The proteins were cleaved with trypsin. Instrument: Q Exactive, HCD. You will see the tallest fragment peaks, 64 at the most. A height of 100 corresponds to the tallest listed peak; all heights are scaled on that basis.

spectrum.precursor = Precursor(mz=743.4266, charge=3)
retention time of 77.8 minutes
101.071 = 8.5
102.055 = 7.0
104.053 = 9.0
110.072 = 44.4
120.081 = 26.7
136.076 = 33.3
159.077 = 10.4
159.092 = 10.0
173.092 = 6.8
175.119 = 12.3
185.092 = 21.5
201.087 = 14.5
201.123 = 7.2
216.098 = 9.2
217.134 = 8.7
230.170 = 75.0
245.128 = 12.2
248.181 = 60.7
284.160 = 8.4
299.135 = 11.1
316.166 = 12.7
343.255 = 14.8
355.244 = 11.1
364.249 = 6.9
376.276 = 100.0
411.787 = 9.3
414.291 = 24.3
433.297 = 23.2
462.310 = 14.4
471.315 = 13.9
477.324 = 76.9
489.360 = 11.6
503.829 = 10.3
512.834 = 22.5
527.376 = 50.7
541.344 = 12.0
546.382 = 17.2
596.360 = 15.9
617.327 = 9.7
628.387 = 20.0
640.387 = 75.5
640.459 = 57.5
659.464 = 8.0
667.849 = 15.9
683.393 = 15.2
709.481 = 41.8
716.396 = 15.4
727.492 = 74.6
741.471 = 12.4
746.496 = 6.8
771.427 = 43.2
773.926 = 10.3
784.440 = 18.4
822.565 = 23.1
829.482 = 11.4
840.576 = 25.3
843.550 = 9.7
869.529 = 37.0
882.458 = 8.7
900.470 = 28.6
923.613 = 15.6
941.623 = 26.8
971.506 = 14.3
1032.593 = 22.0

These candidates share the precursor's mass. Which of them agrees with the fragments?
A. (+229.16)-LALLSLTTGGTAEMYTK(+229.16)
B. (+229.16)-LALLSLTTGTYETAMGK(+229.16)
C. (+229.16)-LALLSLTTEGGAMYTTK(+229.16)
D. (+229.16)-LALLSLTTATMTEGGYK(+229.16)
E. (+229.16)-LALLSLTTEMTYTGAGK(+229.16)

Result: A, (+229.16)-LALLSLTTGGTAEMYTK(+229.16). b and y ions matched to peaks: 13 for A, 9 for B, 9 for C, 9 for D and 9 for E.

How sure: 0.99
Peak identities:
- Imm-E, 102.055
- Imm-M, 104.053
- Imm-Y, 136.076
- int. TG, 159.077
- int. TA, 173.092
- int. AE, 201.087
- int. LS, 201.123
- int. TGG, 216.098
- tag ion, 230.170
- b1, 343.255
- y1, 376.276
- b2, 414.291
- y2, 477.324
- b3, 527.376
- y3, 640.387
- b4, 640.459
- b5-H2O, 709.481
- b5, 727.492
- y4, 771.427
- b6-H2O, 822.565
- b6, 840.576
- y5-H2O, 882.458
- y5, 900.470
- b7-H2O, 923.613
- b7, 941.623
- y6, 971.506
Likely co-fragmented peptide: (+229.16)-VLEGLQYPFAVTSYGK(+229.16) (3+), giving y2 433.297, y3 596.360, b4 628.387, y4 683.393, b5 741.471, y5 784.440, b6 869.529, b7 1032.593